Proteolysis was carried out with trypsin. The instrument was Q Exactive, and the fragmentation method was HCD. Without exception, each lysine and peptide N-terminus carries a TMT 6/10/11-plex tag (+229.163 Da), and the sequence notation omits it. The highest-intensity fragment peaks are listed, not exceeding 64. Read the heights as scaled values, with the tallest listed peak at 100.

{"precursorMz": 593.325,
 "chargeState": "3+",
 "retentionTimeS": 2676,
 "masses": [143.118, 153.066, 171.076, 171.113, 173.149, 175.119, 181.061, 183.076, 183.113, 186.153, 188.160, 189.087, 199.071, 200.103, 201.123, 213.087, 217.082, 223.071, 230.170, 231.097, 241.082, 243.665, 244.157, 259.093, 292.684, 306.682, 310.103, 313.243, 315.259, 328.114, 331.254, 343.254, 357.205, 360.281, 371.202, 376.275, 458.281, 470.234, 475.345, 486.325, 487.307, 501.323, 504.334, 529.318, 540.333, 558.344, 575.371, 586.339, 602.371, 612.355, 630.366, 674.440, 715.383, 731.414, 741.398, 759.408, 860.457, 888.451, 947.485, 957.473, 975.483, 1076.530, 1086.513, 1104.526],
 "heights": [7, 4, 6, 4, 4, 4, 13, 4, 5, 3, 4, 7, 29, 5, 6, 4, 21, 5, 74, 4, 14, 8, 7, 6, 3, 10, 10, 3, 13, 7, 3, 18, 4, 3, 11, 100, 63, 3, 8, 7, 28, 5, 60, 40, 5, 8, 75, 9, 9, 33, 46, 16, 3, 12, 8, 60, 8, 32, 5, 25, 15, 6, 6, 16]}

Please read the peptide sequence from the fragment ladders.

The neutral mass is 1776.953 Da for the 3+ precursor at m/z 593.325.

y ladder as read from the C-terminus, with water plus a proton (19.018) as the base:
y1 376.275: +357.257 = K(+229.16)
y2 504.334: +128.059 = Q
y3 575.371: +71.037 = A
y4 674.440: +99.069 = V
From the last y ion to the whole peptide (MH+): 1103.52 = a stretch that the mass alone does not identify

b series, read from the N-terminus, beginning at a proton (1.007):
b1 343.254: +342.247 = L/I with the terminal +229.16
b2 458.281: +115.027 = D
b3 529.318: +71.037 = A
b4 630.366: +101.048 = T
b5 759.408: +129.042 = E
b6 888.451: +129.043 = E
b7 975.483: +87.032 = S
b8 1104.526: +129.043 = E

We match the spectrum to IDATEESEVAQK, calculated mass 1776.951 Da. The ladders do not distinguish L from I.

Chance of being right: 99%
Interpreted peaks:
m/z 376.275: y1
m/z 575.371: y3
m/z 230.170: tag ion
m/z 458.281: b2
m/z 759.408: b5
m/z 504.334: y2
m/z 630.366: b4
m/z 529.318: b3
m/z 612.355: b4-H2O
m/z 888.451: b6
m/z 199.071: int ES-H2O
m/z 487.307: y2-NH3
m/z 957.473: b7-H2O
m/z 217.082: int ES
m/z 343.254: b1
m/z 1104.526: b8
m/z 674.440: y4
m/z 975.483: b7
m/z 241.082: int EE-H2O
m/z 315.259: a1
m/z 731.414: a5
m/z 602.371: a4
m/z 741.398: b5-H2O
m/z 860.457: a6
m/z 558.344: y3-NH3
m/z 486.325: y2-H2O
m/z 244.157: y2-NH3 2+
m/z 143.118: int VA-CO
m/z 189.087: int ES-CO
m/z 259.093: int EE
m/z 1086.513: b8-H2O
m/z 1076.530: a8
m/z 200.103: int AQ
m/z 501.323: a3
m/z 947.485: a7
m/z 231.097: int TE
m/z 213.087: int TE-H2O
m/z 171.113: int VA